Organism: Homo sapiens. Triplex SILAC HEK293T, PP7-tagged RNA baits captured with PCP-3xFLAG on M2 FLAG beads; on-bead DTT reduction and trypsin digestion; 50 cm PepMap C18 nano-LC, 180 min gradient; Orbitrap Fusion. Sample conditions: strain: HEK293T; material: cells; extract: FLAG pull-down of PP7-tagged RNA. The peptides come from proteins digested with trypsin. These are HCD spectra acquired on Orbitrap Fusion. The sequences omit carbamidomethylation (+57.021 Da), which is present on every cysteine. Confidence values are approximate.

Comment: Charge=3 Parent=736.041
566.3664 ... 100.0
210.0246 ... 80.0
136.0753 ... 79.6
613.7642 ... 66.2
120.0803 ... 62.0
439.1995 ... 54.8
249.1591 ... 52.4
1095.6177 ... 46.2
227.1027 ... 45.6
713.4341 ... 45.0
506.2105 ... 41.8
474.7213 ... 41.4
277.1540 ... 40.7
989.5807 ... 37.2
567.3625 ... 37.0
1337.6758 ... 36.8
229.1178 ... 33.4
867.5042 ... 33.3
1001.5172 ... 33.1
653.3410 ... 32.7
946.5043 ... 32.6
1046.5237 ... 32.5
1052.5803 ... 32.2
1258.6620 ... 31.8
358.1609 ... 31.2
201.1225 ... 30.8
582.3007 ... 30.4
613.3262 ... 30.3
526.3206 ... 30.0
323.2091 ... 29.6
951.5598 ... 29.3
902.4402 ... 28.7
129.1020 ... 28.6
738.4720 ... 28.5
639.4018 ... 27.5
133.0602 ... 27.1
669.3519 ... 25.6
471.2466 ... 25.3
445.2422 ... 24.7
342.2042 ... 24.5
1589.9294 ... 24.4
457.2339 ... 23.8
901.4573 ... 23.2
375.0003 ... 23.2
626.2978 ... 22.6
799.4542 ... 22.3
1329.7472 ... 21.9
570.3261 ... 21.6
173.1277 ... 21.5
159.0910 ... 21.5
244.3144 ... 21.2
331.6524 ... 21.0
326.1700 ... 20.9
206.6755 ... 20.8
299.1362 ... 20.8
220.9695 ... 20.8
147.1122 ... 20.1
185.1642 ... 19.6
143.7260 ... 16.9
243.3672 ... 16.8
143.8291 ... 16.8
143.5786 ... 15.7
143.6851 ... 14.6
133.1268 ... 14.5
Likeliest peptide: NTHATTHNAYDLEVIDIFK[Label:2H(4)]
Reliability: very high
Not ruled out: -
Theoretical neutral mass: 2205.1004 Da
Share of listed intensity explained: 31%
Backbone bonds with an ion: 10 of 18
Protein match: Poly [ADP-ribose] polymerase 1 (PARP1, P09874)
Protein's organism: Homo sapiens
Precursor neutral mass: 2205.101 Da
Residues whose order the peaks leave open: T2-T6, H7-N8, D16-K19
Annotated peaks:
| m/z | ion |
|---|---|
| 136.0753 | immonium Y |
| 613.7642 | b11^2+ |
| 120.0803 | immonium F |
| 439.1995 | b8^2+ |
| 1095.6177 | y9 |
| 474.7213 | b9^2+ |
| 867.5042 | y7 |
| 1046.5237 | y18^2+ |
| 1258.6620 | y10 |
| 358.1609 | internal DLE |
| 526.3206 | y4 |
| 738.4720 | y6 |
| 639.4018 | y5 |
| 342.2042 | internal LEV |
| 626.2978 | b6 |
| 1329.7472 | y11 |
| 133.1268 | y1-H2O |